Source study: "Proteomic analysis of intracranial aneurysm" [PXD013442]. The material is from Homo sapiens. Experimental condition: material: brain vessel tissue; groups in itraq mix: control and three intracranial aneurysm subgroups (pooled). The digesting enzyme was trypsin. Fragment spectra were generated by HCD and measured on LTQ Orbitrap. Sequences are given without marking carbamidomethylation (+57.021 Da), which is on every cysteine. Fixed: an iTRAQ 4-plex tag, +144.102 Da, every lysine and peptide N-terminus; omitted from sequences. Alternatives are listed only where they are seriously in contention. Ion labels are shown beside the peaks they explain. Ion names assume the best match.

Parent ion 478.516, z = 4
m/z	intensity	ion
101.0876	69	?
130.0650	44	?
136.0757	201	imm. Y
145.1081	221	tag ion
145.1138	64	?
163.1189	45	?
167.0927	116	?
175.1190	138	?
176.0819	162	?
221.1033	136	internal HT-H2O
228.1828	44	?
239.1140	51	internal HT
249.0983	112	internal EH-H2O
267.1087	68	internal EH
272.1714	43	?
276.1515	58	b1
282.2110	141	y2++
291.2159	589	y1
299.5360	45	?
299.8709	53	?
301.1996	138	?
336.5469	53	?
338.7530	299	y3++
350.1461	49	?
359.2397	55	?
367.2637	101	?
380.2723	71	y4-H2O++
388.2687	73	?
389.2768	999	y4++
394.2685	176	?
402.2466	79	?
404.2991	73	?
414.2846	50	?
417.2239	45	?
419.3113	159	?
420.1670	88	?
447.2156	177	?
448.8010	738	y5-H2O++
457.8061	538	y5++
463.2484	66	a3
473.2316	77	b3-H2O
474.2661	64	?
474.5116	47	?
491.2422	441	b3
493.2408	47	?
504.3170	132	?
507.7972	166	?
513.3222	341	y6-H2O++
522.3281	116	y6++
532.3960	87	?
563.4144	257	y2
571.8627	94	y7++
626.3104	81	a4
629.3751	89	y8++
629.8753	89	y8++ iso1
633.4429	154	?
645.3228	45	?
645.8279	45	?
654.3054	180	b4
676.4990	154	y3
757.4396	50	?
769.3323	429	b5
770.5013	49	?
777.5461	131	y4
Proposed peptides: {"MTNYDVEHTIKK": 0.99}
Modified residues: only the fixed ones; Elemental formula: C76[13C]9H139N20[15N]3O24S; Intensity explained: 69%; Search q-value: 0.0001